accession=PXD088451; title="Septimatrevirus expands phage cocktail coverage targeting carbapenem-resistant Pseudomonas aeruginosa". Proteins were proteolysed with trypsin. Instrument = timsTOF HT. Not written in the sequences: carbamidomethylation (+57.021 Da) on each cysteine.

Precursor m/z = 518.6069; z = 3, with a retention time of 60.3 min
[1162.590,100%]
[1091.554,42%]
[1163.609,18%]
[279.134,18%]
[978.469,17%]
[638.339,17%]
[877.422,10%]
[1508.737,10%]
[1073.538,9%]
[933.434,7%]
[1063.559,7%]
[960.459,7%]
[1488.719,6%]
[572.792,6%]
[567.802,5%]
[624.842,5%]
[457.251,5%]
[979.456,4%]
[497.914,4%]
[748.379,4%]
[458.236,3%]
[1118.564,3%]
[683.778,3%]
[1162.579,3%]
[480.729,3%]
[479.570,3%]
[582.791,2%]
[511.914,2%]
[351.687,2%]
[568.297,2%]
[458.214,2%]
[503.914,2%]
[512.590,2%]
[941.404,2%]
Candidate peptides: {"LDRPEHETLALPY": "very strong, 99%"}
Modifications: none | Mass error: +6.6 ppm | Backbone bonds with an ion: 6 of 12 | Residues the ladder does not order: L1-H6, P12-Y13
Fragment annotation:
- y(2), 279.134
- b(6), 748.379
- b(7), 877.422
- b(8), 978.469
- b(9), 1091.554
- b(10), 1162.590
- b(11)^2, 638.339
- b(8)-H2O, 960.459
- b(8)-H2O^2, 480.729
- b(9)-H2O, 1073.538
- b(10)-H2O^2, 572.792
- a(9), 1063.559